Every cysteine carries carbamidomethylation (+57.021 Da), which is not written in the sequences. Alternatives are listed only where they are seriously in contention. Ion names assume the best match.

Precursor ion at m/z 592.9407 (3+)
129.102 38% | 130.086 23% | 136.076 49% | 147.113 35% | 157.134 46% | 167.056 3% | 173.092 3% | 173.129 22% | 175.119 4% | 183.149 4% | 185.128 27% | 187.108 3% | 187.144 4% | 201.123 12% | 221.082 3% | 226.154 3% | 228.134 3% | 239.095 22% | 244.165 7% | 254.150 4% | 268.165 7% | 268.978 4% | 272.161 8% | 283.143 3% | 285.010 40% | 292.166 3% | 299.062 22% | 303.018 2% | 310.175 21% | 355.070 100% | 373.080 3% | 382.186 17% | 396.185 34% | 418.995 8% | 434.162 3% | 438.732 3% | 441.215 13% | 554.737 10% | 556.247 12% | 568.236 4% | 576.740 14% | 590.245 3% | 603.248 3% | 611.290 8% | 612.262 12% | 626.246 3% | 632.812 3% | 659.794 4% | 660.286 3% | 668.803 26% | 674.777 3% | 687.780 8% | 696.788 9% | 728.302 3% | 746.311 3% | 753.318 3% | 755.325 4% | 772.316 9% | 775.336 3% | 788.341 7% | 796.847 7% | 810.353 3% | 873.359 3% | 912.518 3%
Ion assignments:
y1 +K	147.11
y2 +Y	310.18
y3 +M	441.22
y4 +D	556.25
y6 +TD	772.32
y7 +T	873.36
y12^2+	696.79
y13^2+ +V	746.31
y14^2+ +T	796.85
b2 +LA	185.13
y1-H2O	129.10
y1-NH3	130.09
y2-H2O	292.17
y12-H2O^2+	687.78
y14-NH3^2+	788.34
b3-H2O	268.17
a2	157.13
int. ATV-H2O	254.15
int. ATV	272.16
imm(Y)	136.08
Possible peptides:
1) LATVAAPELTTDDMYK plus a calcium ion in place of two protons (+37.947 Da), site not determined (90%)
Observed mass: 1775.800 Da

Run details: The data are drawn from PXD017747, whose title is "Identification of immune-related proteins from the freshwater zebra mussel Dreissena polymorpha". In terms of species, the sample is from Dreissena polymorpha. Enzyme used for proteolysis: trypsin. Acquisition instrument: Q Exactive HF.